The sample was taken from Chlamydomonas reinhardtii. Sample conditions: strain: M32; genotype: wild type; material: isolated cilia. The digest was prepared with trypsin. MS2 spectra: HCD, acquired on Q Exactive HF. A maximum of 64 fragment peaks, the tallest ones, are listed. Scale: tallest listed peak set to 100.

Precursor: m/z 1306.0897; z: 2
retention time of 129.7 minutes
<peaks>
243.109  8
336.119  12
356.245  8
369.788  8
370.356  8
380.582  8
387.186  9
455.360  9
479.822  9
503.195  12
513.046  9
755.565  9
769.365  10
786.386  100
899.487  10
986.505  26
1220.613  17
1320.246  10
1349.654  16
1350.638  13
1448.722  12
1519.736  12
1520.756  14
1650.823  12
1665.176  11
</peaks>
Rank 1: GGAYGDAGGDAAEAVESFSLPGGANGASR
Est. probability: 90%
Modified residues: none; Formula: C108H163N33O43; Calculated mass: 2610.1583 Da; Precursor error: +2.5 ppm; Intensity explained: 63%; Backbone bonds with an ion: 7 of 28; Precursor neutral mass: 2610.165 Da; Stretches of unproven order: G1-E13, S17-F18, P21-R29
Marked peaks: 243.109 [GAN internal]; 336.119 [YGD internal]; 503.195 [b6-H2O]; 769.365 [y9-NH3]; 786.386 [y9]; 899.487 [y10]; 986.505 [y11]; 1220.613 [y13]; 1349.654 [y14]; 1448.722 [y15]; 1519.736 [y16]